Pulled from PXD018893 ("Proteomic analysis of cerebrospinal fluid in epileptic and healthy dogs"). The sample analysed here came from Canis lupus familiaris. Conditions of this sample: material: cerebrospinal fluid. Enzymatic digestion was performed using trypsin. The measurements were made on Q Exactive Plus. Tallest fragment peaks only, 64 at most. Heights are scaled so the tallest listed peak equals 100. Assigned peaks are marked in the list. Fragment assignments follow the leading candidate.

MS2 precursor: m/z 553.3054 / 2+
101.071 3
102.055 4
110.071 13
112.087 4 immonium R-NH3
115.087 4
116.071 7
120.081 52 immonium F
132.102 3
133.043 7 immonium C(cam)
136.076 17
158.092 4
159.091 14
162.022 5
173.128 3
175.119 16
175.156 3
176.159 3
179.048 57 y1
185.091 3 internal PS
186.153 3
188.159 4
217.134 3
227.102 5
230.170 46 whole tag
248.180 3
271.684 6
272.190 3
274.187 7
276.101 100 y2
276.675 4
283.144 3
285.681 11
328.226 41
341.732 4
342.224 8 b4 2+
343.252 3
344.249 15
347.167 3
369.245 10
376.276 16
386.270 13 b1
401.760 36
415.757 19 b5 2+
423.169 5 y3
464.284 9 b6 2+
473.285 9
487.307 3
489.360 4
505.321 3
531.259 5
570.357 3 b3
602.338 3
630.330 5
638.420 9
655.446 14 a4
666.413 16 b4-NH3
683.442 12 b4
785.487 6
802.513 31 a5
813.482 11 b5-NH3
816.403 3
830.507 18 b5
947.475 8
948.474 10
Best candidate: (+229.16)-RPSLFPC(+57.02)
Probability correct: 95%
Modifications: a TMT 6/10/11-plex tag on the N-terminus and carbamidomethylation on C7 | Calculated mass: 1104.5953 Da | Precursor error: +0.9 ppm | Matched intensity: 55% | Species: Canis lupus | Residues whose order the peaks leave open: P2-S3